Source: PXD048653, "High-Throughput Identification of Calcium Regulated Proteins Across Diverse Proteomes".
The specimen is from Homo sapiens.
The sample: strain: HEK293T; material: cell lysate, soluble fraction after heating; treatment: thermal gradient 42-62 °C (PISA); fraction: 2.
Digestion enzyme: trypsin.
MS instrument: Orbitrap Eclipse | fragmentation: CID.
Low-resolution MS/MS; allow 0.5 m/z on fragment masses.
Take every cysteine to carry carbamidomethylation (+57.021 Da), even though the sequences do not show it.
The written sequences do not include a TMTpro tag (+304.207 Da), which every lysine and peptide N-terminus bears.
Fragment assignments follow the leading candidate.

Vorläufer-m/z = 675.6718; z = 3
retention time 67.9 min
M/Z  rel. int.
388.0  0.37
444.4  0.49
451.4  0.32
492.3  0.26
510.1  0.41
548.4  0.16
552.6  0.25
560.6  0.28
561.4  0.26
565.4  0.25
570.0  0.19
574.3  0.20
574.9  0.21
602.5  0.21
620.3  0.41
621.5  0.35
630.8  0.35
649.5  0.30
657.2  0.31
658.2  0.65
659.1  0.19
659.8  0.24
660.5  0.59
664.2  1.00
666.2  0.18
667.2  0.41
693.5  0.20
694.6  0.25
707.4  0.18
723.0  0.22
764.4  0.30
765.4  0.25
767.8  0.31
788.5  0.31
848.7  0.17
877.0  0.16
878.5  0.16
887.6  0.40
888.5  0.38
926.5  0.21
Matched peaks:
492.3: y3
620.3: y5
707.4: y6
764.4: y7
878.5: y8
570.0: y10++
548.4: b3
887.6: b6
574.3: b8++
659.8: b10++
767.8: b13++
565.4: b8-H2O++
694.6: b11-H2O++
723.0: b12-H2O++
Candidate: GVSEPLMENGSGAW[Dioxidation]VR
Assignment confidence: 40%
Precursor neutral mass: 2023.994 Da